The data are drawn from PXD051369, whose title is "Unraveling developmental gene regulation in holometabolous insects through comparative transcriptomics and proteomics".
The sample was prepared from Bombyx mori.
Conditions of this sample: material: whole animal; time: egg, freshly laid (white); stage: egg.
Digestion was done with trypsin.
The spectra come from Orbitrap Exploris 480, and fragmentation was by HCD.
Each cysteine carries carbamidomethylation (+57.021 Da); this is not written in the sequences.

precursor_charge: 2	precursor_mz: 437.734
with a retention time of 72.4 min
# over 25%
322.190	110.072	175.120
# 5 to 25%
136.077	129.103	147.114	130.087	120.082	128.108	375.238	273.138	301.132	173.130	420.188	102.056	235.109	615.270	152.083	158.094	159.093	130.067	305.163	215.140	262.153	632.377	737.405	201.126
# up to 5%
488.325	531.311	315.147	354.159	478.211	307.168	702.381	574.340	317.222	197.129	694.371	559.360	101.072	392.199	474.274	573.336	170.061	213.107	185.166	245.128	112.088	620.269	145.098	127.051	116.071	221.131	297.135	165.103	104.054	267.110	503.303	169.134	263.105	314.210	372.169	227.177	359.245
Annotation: 147.114 = y1+, 317.222 = y3+, 503.303 = y4+, 574.340 = y5+, 737.405 = y6+, 301.132 = b2+, 372.169 = b3+, 615.270 = b5+, 129.103 = y1-H2O+, 130.087 = y1-NH3+, 354.159 = b3-H2O+, 273.138 = a2+, 315.147 = internal AWG, 478.211 = internal YAWG, 110.072 = imm. H, 136.077 = imm. Y, 159.093 = imm. W
Proposed sequence: HYAWGIK
Confidence: 99%
Could also be: none found
Modifications: none; Theoretical neutral mass: 873.4497 Da; Cleavages seen: 6 of 6; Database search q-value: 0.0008; Measured neutral mass: 873.453 Da; Cleavage: one end was not made by the enzyme; Order not shown by the fragments: none